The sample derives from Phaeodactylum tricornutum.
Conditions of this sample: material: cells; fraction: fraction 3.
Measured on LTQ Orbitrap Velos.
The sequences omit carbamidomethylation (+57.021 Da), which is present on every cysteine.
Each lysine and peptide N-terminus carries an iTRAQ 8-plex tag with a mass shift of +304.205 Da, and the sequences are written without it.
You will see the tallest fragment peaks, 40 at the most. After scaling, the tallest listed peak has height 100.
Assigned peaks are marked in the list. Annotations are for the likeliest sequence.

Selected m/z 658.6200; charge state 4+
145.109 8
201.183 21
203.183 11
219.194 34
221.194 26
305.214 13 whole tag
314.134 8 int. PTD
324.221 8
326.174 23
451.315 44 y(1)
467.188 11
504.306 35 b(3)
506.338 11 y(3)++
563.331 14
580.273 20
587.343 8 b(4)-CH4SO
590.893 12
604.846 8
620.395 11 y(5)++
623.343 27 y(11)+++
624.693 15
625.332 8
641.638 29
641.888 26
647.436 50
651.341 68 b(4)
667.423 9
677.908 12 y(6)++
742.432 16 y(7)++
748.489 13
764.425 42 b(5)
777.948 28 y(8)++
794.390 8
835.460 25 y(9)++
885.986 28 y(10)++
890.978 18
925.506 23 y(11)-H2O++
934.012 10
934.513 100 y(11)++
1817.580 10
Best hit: AAGM[+15.9949]LPTDAEDEVKQK [99%]
PTMs: oxidation on M4
Matched intensity: 56%
Cleavages seen: 11 of 15
Measured neutral mass: 2630.451 Da
Stretches of unproven order: A1-G3, E12-V13, K14-Q15